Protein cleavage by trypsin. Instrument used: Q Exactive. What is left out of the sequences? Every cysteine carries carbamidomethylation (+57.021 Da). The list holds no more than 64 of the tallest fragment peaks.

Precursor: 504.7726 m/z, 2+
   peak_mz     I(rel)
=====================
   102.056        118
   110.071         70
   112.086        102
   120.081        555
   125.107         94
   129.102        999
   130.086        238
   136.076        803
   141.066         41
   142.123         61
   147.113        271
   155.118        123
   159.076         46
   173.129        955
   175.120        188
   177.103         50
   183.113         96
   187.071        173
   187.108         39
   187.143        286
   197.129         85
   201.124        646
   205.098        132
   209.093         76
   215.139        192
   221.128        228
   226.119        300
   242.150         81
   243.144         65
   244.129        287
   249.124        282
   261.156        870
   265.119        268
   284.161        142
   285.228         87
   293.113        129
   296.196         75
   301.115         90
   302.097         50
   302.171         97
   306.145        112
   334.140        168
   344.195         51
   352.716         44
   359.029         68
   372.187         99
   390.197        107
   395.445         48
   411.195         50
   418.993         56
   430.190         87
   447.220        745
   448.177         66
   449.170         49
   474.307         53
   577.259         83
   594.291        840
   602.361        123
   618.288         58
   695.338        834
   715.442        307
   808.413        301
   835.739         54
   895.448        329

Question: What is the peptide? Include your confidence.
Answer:
1. LSLTFGENK - firm, 99%

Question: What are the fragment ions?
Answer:
129.102: y1-H2O
173.129: a2
261.156: y2
594.291: y5
695.338: y6
447.220: y4
201.124: b2
120.081: imm(F)
895.448: y8
808.413: y7
244.129: y2-NH3
187.143: internal LT-CO
249.124: internal TF
147.113: y1
130.086: y1-NH3
221.128: internal TF-CO
215.139: internal LT
187.071: internal GE
334.140: internal FGE
284.161: internal SLT-H2O
205.098: internal FG
102.056: imm(E)
306.145: internal TFG
390.197: y3
372.187: y3-H2O
302.171: internal SLT
183.113: b2-H2O
301.115: internal GEN
430.190: y4-NH3
197.129: internal LT-H2O
577.259: y5-NH3
296.196: b3-H2O
243.144: y2-H2O
177.103: internal FG-CO
159.076: internal GE-CO